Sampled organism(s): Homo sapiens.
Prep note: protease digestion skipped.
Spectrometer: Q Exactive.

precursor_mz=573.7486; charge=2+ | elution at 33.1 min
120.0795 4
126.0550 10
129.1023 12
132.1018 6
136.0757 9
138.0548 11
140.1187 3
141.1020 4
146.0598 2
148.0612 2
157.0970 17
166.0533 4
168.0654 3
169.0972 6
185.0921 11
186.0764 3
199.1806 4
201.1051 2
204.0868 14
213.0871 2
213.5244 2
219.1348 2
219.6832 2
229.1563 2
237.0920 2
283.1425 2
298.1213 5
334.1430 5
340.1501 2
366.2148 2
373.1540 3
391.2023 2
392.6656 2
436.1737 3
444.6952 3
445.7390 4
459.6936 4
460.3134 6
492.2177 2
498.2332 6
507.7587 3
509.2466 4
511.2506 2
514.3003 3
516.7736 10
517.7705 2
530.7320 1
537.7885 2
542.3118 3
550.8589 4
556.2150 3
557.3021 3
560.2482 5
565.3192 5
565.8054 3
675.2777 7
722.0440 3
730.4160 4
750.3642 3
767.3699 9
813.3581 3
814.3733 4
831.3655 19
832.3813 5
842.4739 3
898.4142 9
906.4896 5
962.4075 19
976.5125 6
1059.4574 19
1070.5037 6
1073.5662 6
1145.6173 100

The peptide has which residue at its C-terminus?
Leucine or isoleucine, L/I.

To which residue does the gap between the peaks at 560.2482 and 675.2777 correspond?
It works out to 115.0295, which fits aspartate (D) (residue mass 115.0269).

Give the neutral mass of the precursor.
1145.483 Da [(m/z − 1.00728) × 2].

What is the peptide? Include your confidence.
SPMGVDHM(ox)SGL (firm)

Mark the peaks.
y1 132.10
a2 157.10
b2 185.09
b3-18 298.12
b4 373.15
b8^2 436.17
y5 560.25
y6 675.28
y8-64 767.37
y8-18 813.36
y8 831.37
y9-64 898.41
y9 962.41
y10 1059.46

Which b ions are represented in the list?
b2, b4 and b8.